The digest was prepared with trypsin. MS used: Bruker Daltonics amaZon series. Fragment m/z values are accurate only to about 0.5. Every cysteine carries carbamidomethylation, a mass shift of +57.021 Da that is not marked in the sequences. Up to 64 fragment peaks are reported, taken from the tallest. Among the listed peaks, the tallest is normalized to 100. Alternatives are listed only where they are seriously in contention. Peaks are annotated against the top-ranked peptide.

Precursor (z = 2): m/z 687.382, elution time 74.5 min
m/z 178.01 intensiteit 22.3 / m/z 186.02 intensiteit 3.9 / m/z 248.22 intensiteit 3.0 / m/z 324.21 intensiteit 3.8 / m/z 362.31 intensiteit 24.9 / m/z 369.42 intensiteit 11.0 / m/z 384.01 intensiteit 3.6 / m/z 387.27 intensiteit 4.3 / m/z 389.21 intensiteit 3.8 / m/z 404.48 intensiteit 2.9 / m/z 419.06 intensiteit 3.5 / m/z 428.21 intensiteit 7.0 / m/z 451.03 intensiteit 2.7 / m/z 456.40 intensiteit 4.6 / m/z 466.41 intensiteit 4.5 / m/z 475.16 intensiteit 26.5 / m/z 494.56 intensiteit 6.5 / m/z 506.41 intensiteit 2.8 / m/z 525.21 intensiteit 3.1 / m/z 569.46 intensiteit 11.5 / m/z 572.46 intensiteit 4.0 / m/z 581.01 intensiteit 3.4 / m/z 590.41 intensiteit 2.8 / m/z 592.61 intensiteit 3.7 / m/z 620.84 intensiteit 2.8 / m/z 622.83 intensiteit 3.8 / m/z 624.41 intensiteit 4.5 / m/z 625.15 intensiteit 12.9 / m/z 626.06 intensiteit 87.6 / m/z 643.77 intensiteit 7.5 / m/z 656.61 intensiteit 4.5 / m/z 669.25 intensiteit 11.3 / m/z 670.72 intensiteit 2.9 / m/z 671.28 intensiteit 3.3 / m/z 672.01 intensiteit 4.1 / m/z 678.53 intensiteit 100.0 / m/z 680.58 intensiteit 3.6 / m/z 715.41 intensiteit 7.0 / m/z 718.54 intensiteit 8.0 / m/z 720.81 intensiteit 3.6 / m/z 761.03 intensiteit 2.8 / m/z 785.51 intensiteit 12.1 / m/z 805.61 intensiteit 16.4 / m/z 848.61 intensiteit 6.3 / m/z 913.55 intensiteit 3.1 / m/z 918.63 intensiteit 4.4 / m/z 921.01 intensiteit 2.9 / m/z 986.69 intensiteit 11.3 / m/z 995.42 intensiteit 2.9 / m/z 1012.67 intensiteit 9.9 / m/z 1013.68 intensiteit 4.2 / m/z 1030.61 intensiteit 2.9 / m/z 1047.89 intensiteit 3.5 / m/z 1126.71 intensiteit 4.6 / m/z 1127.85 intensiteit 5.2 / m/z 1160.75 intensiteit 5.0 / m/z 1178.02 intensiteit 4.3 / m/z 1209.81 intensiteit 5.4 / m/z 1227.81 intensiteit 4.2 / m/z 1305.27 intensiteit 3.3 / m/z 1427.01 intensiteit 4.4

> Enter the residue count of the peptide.
It contains 12 residues.

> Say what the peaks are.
[(248.22, "y(2)"), (362.31, "y(3)"), (456.40, "b(4)"), (569.46, "b(5)"), (572.46, "y(5)-NH3"), (581.01, "y(10)++"), (656.61, "b(6)"), (678.53, "precursor-H2O++"), (718.54, "y(6)"), (785.51, "b(7)"), (805.61, "y(7)"), (913.55, "b(8)"), (918.63, "y(8)"), (1012.67, "b(9)"), (1013.68, "b(9) isotope"), (1030.61, "y(9)-NH3"), (1126.71, "b(10)"), (1160.75, "y(10)"), (1209.81, "b(11)-H2O"), (1227.81, "b(11)")]

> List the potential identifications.
NVLEISEQVNTK [99%]

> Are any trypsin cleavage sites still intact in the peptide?
No.

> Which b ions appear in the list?
b4, b5, b6, b7, b8, b9, b10 and b11.